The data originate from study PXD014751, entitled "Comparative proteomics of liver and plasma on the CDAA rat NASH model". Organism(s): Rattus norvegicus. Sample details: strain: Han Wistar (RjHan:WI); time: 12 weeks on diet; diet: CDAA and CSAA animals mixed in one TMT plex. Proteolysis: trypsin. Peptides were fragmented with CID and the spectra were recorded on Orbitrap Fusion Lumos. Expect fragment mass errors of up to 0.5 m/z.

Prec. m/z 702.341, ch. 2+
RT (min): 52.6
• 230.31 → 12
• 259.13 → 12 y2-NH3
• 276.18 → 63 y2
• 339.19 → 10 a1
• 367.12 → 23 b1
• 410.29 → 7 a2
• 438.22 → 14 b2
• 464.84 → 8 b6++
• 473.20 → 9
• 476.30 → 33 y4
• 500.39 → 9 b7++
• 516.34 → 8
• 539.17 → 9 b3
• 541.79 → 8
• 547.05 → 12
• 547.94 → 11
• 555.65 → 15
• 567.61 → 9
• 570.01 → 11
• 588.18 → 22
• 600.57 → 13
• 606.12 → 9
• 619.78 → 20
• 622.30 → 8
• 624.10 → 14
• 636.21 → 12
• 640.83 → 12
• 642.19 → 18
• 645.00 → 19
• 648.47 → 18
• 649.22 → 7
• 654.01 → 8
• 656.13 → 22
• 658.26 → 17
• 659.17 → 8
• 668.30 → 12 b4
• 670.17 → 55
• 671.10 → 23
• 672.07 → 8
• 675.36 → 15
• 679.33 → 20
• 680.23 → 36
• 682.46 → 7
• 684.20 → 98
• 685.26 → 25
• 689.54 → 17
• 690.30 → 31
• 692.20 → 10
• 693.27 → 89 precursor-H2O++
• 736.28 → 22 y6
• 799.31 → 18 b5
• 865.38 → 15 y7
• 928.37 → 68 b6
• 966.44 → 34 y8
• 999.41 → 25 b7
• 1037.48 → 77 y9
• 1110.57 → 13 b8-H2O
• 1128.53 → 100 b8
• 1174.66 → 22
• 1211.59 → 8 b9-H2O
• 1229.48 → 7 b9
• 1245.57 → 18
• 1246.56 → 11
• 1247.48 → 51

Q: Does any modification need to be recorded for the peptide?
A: Yes, the peptide has a TMT 6/10/11-plex tag on the N-terminus.

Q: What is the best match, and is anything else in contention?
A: (+229.16)-HATEMEAETR
Certainty: high
Alternative assignments: none

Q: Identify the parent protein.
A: Nuclear mitotic apparatus protein 1 (Numa1, F1LW91), residues 729 to 738.

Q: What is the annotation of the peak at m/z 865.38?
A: m/z 865.38: y7, the last 7 residues (EMEAETR), charge 1+.

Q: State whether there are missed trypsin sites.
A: No missed sites.